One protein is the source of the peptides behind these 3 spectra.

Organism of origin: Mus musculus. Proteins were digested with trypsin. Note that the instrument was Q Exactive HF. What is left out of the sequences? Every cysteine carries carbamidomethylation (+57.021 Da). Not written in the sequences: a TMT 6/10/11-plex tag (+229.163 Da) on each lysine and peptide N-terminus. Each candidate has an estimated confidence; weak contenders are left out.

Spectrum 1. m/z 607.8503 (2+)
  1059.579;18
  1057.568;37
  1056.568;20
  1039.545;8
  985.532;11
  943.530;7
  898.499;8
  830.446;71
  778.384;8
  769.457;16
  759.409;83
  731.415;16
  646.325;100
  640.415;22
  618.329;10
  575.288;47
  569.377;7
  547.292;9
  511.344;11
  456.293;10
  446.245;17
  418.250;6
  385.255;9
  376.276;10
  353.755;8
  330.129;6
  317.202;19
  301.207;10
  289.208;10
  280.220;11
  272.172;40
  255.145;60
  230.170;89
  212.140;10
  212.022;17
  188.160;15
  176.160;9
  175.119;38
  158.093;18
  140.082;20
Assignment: SEEALALPR 0.99
Assignments: y1 (175.119), y2 (272.172), y3 (385.255), y4 (456.293), y5 (569.377), y6 (640.415), y7 (769.457), y8 (898.499), b1 (317.202), b2 (446.245), b3 (575.288), b4 (646.325), b5 (759.409), b6 (830.446), b7 (943.530), y1-17 (158.093), y2-17 (255.145), a1 (289.208), a2 (418.250), a3 (547.292), a4 (618.329), a5 (731.415), EEA internal (330.129), tag ion (230.170)

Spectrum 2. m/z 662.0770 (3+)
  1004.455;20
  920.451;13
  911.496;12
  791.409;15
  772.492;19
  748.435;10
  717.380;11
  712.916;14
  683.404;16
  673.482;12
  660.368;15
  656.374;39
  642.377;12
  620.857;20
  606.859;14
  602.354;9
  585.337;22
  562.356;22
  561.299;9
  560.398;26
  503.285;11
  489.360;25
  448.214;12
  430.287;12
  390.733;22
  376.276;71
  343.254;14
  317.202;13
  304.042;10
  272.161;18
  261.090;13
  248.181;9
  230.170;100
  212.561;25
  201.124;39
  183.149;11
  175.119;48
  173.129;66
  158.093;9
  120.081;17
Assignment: SINRPMLQAAIALK 0.99
Assignments: y1 (376.276), y2 (489.360), y3 (560.398), y4 (673.482), b1 (317.202), b2 (430.287), b8^2 (585.337), b9^2 (620.857), b10^2 (656.374), b11^2 (712.916), b12^2 (748.435), b4-17 (683.404), b5-17^2 (390.733), b6-17 (911.496), tag ion (230.170)

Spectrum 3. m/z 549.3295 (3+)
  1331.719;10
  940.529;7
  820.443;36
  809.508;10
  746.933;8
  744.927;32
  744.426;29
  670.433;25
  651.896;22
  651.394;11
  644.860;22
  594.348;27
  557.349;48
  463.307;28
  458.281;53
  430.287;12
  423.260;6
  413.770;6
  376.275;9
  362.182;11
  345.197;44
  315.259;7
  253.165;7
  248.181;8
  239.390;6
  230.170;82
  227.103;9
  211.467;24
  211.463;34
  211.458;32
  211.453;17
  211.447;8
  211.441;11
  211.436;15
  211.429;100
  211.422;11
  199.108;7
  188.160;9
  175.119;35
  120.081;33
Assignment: DIVLRPEMSK 0.99
Assignments: y1 (376.275), y2 (463.307), y3 (594.348), y5 (820.443), y9^2 (651.394), b1 (345.197), b2 (458.281), b3 (557.349), b4 (670.433), b5^2 (413.770), b5-17 (809.508), a2 (430.287), tag ion (230.170)

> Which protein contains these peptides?
Bifunctional epoxide hydrolase 2 (Ephx2, P34914).

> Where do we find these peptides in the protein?
SEEALALPR (26-34), SINRPMLQAAIALK (100-113), DIVLRPEMSK (495-504).

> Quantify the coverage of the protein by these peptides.
33 of its 554 residues (6%).